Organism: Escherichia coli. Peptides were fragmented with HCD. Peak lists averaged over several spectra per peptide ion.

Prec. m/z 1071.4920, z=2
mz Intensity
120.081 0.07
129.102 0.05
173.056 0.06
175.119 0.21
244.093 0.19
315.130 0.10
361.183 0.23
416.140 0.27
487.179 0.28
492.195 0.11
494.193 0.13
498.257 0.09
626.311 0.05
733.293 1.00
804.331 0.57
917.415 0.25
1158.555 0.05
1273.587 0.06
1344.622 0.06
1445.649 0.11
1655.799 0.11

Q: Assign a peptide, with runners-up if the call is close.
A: (carb)-EQDAPITADQLLAPC(cam)DGER (firm, 99%)

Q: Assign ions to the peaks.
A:
b1	173.056
y1	175.119
int. QD	244.093
int. QDA	315.130
y3	361.183
b3	416.140
b4	487.179
int. PITAD	498.257
int. PITADQ	626.311
y6	733.293
y7	804.331
y8	917.415
y10	1158.555
y11	1273.587
y12	1344.622
y15	1655.799

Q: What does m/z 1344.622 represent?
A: Peak m/z 1344.622 -> y12: the last 12 residues (ADQLLAPCDGER), charge 1+.

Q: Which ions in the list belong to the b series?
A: b1, b3 and b4.

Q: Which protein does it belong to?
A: Malate synthase A (aceB, P08997), residues 395 to 413.

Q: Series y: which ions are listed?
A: y1, y3, y6, y7, y8, y10, y11, y12 and y15.